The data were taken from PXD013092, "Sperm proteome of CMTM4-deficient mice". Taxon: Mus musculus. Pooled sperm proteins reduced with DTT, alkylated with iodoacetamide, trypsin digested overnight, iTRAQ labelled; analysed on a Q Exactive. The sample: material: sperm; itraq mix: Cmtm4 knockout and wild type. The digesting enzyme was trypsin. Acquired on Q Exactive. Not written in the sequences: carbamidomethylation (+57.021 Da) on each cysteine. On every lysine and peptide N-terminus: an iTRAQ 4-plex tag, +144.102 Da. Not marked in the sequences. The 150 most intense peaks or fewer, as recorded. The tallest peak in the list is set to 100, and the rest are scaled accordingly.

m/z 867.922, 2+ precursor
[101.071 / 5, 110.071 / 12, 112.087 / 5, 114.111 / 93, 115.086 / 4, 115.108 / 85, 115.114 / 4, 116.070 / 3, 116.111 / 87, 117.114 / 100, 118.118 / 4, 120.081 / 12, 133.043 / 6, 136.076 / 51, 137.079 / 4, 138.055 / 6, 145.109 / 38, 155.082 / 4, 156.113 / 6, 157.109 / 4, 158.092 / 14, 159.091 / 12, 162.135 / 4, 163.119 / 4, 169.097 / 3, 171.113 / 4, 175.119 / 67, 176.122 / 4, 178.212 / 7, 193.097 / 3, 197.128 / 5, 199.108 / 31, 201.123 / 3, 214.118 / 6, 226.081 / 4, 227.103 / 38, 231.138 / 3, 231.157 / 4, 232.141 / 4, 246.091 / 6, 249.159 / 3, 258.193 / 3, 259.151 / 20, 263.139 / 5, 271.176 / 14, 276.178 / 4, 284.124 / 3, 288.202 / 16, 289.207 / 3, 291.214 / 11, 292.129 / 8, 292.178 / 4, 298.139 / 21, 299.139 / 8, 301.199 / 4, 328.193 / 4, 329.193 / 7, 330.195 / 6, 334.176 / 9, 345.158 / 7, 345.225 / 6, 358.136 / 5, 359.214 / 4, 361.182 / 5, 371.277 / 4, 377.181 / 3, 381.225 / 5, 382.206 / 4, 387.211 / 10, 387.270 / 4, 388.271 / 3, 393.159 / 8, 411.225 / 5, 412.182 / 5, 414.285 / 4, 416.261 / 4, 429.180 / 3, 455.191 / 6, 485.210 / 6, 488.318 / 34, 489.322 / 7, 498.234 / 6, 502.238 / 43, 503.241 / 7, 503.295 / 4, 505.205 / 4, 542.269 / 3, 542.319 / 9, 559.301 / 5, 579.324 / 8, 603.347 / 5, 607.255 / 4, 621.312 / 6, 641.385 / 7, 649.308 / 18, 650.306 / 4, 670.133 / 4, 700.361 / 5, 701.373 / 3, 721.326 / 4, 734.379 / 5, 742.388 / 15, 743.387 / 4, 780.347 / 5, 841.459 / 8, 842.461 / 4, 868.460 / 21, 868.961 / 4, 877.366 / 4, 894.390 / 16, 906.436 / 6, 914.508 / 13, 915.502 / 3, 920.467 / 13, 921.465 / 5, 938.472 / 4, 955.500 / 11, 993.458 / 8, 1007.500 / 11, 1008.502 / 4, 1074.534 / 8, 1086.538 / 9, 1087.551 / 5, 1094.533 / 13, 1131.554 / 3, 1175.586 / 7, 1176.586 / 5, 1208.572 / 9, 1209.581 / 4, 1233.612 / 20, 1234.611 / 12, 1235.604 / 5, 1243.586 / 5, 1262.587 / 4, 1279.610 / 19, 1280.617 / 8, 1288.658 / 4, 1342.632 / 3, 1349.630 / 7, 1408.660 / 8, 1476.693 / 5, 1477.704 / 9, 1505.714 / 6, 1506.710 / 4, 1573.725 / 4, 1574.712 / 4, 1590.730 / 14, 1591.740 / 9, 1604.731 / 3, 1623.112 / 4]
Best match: NQDFMNVYYQIR (confidence 99%)
Calculated monoisotopic mass: 1733.8317 Da
Share of listed intensity explained: 57%
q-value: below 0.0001
Order not fixed by the main ion series: none
Fragment annotation: 175.119 y1 +R, 288.202 y2 +I, 416.261 y3 +Q, 579.324 y4 +Y, 742.388 y5 +Y, 841.459 y6 +V, 955.500 y7 +N, 1086.538 y8 +M, 1233.612 y9 +F, 1476.693 y11 +QD, 259.151 b1 +N, 387.211 b2 +Q, 502.238 b3 +D, 649.308 b4 +F, 780.347 b5 +M, 894.390 b6 +N, 993.458 b7 +V, 157.109 y1-H2O, 158.092 y1-NH3, 271.176 y2-NH3, 938.472 y7-NH3, 485.210 b3-NH3, 877.366 b6-NH3, 231.157 a1, 359.214 a2, 621.312 a4, 345.158 internal MNV, 377.181 internal NVY, 393.159 internal FMN, 455.191 internal YYQ, 101.071 Imm-Q, 112.087 Imm-R-NH3, 120.081 Imm-F, 136.076 Imm-Y, 145.109 cleaved tag, 114.111 reporter ion, 115.108 reporter ion, 115.114 reporter ion, 116.111 reporter ion, 117.114 reporter ion, 118.118 reporter ion isotope, 137.079 Imm-Y isotope, 176.122 y1 isotope, 289.207 y2 isotope, 503.241 b3 isotope, 650.306 b4 isotope, 743.387 y5 isotope, 842.461 y6 isotope, 1234.611 y9 isotope, 1235.604 y9 2nd isotope